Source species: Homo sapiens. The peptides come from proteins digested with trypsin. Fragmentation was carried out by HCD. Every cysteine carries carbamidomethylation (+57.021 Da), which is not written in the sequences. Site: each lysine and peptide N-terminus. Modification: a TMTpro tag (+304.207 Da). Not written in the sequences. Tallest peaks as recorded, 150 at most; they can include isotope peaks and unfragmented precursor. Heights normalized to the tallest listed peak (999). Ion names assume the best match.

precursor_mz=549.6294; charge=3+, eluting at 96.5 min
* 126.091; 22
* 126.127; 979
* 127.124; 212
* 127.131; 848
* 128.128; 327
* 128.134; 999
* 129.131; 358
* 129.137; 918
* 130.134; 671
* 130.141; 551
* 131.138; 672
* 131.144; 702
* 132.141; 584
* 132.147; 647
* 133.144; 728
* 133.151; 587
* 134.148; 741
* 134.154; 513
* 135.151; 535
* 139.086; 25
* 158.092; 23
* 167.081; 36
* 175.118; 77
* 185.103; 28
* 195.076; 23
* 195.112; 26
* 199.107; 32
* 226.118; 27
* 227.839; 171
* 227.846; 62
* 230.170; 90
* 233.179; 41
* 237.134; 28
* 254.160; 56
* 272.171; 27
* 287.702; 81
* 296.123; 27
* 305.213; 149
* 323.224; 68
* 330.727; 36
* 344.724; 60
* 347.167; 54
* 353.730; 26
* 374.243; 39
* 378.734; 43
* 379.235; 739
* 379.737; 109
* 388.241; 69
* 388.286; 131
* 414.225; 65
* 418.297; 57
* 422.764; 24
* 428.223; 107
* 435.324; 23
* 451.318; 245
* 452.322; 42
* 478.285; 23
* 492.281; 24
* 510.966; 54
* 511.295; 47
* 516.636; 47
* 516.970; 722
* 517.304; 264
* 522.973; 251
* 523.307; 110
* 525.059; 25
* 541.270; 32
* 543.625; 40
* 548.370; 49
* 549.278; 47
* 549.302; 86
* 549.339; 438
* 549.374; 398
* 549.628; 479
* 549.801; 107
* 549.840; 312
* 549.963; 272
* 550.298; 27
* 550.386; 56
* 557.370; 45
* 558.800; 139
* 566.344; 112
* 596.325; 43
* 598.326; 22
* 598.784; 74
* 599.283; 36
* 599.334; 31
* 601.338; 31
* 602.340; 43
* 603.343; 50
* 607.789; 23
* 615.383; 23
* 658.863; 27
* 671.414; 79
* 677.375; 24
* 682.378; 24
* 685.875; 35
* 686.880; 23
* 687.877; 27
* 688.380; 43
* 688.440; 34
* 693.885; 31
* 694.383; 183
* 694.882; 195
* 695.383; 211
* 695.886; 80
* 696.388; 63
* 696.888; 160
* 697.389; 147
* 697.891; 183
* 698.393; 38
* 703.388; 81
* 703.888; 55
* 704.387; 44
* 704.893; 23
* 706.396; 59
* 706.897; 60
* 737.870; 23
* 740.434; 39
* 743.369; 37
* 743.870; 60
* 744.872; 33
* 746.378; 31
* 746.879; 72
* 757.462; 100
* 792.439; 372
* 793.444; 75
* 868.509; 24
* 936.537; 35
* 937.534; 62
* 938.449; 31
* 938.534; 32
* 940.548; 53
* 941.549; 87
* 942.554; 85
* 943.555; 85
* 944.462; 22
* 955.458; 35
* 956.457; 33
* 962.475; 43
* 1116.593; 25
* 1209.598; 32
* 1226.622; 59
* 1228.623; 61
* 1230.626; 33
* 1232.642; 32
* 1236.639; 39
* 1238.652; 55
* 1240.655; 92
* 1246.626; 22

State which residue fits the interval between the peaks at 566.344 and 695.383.
Gap of 129.039 observed, consistent with residue mass 129.043 for glutamate (E).

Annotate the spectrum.
126.127 (reporter ion); 127.124 (reporter ion); 127.131 (reporter ion); 128.128 (reporter ion); 128.134 (reporter ion); 129.131 (reporter ion); 129.137 (reporter ion); 130.134 (reporter ion); 130.141 (reporter ion); 131.138 (reporter ion); 131.144 (reporter ion); 132.141 (reporter ion); 132.147 (reporter ion); 133.144 (reporter ion); 133.151 (reporter ion); 134.148 (reporter ion); 134.154 (reporter ion); 135.151 (reporter ion); 287.702 (b2^2+); 305.213 (intact tag); 344.724 (b3^2+); 379.235 (b4-H3PO4^2+); 379.737 (b4-H3PO4^2+ isotope); 418.297 (b1); 428.223 (b4^2+); 451.318 (y1); 452.322 (y1 isotope); 492.281 (b6-H3PO4^2+); 516.970 (prec-H3PO4^3+); 517.304 (prec-H3PO4^3+ isotope); 541.270 (b6^2+); 543.625 (prec-H2O^3+); 549.628 (prec^3+); 549.963 (prec^3+ isotope); 550.298 (prec^3+ 2nd isotope); 557.370 (b2-NH3); 566.344 (y2); 598.784 (b7^2+); 599.283 (b7^2+ isotope); 671.414 (b3-NH3); 677.375 (y3-H2O); 688.440 (b3); 695.383 (y3); 696.388 (y3 isotope); 757.462 (b4-H3PO4); 792.439 (y4); 793.444 (y4 isotope)

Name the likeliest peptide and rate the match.
1. LRNS[+79.9663]PEDK (99%)

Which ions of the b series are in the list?
b1, b2, b3, b4, b6 and b7.